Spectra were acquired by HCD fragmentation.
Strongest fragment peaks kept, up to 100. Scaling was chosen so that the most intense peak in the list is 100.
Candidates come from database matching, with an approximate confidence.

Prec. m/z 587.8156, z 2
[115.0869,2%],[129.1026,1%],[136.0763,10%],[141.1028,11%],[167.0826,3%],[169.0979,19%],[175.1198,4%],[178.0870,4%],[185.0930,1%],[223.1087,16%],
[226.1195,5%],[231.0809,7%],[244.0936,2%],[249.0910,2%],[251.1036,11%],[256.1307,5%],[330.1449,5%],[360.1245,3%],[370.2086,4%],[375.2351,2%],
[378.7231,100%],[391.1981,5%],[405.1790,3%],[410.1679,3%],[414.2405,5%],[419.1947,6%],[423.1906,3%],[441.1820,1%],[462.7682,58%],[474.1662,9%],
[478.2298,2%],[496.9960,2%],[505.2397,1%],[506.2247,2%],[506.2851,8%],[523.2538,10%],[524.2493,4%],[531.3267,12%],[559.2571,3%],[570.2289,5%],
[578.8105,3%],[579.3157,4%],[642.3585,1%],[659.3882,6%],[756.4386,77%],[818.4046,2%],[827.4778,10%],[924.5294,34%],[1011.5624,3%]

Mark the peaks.
y1 = 175.1198, y3 = 375.2351, y5 = 531.3267, y6 = 659.3882, y7 = 756.4386, y7++ = 378.7231, y8 = 827.4778, y8++ = 414.2405, y9 = 924.5294, y9++ = 462.7682, y10 = 1011.5624, y10++ = 506.2851, b2 = 251.1036, b4 = 419.1947, y6-NH3 = 642.3585, y7-NH3++ = 370.2086, b3-H2O = 330.1449, a2 = 223.1087, a4 = 391.1981, prec-H2O++ = 578.8105, internal-PA-CO = 141.1028, internal-SP-H2O = 167.0826, internal-PA = 169.0979, internal-SP = 185.0930, internal-PQ = 226.1195, internal-SPA = 256.1307, imm. Y = 136.0763, prec-H2O++ 13C = 579.3157

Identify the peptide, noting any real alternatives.
1. YSPAPQGVTVR: 99%

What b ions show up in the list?
b2 and b4.

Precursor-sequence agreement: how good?
Since the calculated m/z is 587.8144, the error works out to +2.1 ppm.

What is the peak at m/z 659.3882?
m/z 659.3882 = y6; the last 6 residues (QGVTVR), charge 1+.